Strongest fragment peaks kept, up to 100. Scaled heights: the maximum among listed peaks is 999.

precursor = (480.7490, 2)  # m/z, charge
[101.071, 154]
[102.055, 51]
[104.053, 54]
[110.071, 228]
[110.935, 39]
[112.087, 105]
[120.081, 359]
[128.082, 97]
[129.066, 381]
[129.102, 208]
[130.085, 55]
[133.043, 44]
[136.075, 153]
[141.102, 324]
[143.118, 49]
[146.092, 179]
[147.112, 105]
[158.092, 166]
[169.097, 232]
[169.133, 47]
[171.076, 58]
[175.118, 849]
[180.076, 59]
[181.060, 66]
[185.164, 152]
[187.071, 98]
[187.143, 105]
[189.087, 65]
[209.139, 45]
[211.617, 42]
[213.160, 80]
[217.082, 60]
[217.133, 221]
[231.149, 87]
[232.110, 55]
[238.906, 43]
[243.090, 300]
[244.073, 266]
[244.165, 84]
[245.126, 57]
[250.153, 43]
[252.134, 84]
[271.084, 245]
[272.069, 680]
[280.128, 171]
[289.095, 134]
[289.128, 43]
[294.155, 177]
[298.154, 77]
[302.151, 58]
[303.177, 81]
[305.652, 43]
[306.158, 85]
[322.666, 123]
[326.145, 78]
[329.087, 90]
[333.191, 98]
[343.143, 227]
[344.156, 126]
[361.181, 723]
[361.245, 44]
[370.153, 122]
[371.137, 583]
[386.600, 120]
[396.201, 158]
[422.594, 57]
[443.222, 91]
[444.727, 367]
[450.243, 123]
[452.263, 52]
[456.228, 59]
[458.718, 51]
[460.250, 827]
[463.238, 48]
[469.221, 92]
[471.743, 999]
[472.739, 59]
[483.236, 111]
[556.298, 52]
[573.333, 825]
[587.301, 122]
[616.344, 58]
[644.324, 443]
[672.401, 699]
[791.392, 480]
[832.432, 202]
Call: QC(cam)VLVGER (confidence 0.99)
Modifications: carbamidomethylation on C2 | Monoisotopic mass: 959.4859 Da | Bonds covered: 6 of 7 | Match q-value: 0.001 | Protein match: von Willebrand factor (vwf, A0ABM3CDC4) | Position in protein: 2610-2617 | Species: Salmo salar | Observed mass: 959.483 Da | Order not fixed by the main ion series: G6-E7
Annotated peaks: y1 (175.12), y3 (361.18), y4 (460.25), y5 (573.33), y6 (672.40), y7 (832.43), b2 (289.10), y1-NH3 (158.09), y3-NH3 (344.16), y4-NH3 (443.22), b2-H2O (271.08), b2-NH3 (272.07), b3-H2O (370.15), b3-NH3 (371.14), b4-H2O (483.24), a1 (101.07), p-H2O++ (471.74), int VL-CO (185.16), int GE (187.07), int VL (213.16), immonium E (102.06), immonium R-NH3 (112.09), immonium C(cam) (133.04)

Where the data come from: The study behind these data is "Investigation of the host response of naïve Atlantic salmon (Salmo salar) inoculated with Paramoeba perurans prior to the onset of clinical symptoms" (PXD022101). This sample is of Salmo salar origin. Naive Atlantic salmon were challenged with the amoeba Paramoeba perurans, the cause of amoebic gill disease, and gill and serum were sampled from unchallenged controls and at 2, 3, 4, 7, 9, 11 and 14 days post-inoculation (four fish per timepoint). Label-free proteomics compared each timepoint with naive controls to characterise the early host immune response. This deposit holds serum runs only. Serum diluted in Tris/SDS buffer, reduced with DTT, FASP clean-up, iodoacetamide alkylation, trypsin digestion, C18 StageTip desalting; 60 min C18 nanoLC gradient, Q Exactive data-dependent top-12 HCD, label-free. The sample was digested using trypsin. Acquisition: HCD on Q Exactive.